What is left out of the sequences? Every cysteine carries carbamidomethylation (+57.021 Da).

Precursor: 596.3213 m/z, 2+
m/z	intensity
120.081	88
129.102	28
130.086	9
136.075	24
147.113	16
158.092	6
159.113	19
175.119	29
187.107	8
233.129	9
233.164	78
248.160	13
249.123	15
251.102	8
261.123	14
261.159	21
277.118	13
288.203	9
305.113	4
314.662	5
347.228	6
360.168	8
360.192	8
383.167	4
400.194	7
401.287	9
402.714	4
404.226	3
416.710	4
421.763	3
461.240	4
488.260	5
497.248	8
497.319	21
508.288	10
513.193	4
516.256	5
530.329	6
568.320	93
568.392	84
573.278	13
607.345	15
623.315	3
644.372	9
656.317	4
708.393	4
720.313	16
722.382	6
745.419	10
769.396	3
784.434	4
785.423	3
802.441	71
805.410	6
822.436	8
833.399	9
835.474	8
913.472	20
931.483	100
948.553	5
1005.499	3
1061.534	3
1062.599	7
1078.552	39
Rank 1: IFEGTNEILR
Probability correct: 99%
Modified residues: none | Molecular formula: C53H86N14O17 | Error: -1.2 ppm | Backbone bonds with an ion: 9 of 9 | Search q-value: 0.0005 | Termini: one end was not made by the enzyme | Order not shown by the fragments: none
Interpreted peaks: 175.119 -> y1, 288.203 -> y2, 401.287 -> y3, 530.329 -> y4, 644.372 -> y5, 745.419 -> y6, 802.441 -> y7, 931.483 -> y8, 1078.552 -> y9, 261.159 -> b2, 158.092 -> y1-NH3, 784.434 -> y7-H2O, 913.472 -> y8-H2O, 1061.534 -> y9-NH3, 233.164 -> a2, 249.123 -> int FE-CO, 277.118 -> int FE, 120.081 -> imm F

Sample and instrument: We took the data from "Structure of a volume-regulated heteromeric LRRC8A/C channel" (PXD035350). The study covers Homo sapiens and Mus musculus. The enzyme used for digestion was trypsin. Run on Orbitrap Exploris 480.